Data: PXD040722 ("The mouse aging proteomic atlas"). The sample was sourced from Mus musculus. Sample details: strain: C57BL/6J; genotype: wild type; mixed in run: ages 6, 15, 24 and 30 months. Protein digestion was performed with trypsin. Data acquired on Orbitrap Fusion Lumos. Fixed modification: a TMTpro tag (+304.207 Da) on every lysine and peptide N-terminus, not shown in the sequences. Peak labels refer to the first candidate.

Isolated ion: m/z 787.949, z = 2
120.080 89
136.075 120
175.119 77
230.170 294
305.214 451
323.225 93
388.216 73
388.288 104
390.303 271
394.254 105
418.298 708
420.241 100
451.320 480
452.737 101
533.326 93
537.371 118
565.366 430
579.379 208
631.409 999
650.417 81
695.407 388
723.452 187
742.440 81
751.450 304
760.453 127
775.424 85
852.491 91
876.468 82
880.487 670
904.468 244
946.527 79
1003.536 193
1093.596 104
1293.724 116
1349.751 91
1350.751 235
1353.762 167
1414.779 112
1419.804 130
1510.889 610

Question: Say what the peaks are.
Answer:
* 451.32 = y1 +K
* 695.41 = y3 +PM(ox)
* 418.30 = b1 +L
* 565.37 = b2 +F
* 751.45 = b3 +W
* 880.49 = b4 +E
* 631.41 = y3-CH4SO
* 760.45 = y4-CH4SO
* 946.53 = y5-CH4SO
* 1093.60 = y6-CH4SO
* 390.30 = a1
* 537.37 = a2
* 723.45 = a3
* 852.49 = a4
* 120.08 = immonium F
* 305.21 = cleaved tag

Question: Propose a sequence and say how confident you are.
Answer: LFWEPM(ox)K
Estimated confidence: very high
Alternative assignments: none

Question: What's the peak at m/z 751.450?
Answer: What appears at m/z 751.450 is b3, namely the first 3 residues (LFW), charge 1+.

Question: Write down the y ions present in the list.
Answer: y1 and y3.